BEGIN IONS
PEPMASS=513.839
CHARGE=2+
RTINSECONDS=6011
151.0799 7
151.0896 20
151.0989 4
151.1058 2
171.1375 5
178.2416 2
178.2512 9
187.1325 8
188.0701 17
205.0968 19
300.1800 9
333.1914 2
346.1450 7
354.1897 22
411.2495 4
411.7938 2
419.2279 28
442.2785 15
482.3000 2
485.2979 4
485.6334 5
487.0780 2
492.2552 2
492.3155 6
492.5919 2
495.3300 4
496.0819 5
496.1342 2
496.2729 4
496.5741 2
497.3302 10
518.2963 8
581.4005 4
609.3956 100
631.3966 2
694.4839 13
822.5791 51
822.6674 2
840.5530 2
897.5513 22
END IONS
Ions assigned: {"y1": 205.10, "y2": 333.19, "b6": 581.40, "b7": 694.48, "b8": 822.58, "b8^2": 411.79}
Hits:
* VALLALLKW, 90%
PTMs: none
Molecular formula: C52H87N11O10
Protein match: Thromboxane-A synthase (TBXAS1, P24557)
Taxon: Homo sapiens
Observed mass: 1025.663 Da
Order not shown by the fragments: V1-L6

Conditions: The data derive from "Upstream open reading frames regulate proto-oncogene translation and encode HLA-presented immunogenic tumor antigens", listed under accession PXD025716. Sample source (organism): Homo sapiens. The sample: material: CD34-enriched hematopoietic progenitor cells from mobilized blood; clinical group: benign (no hematological malignancy); extract: HLA class I peptides (W6/32 immunoaffinity); method: nano-LC-MS/MS, Orbitrap Fusion Lumos, CID, positive. These peptides were analyzed without prior protease digestion. The experiment used CID for fragmentation.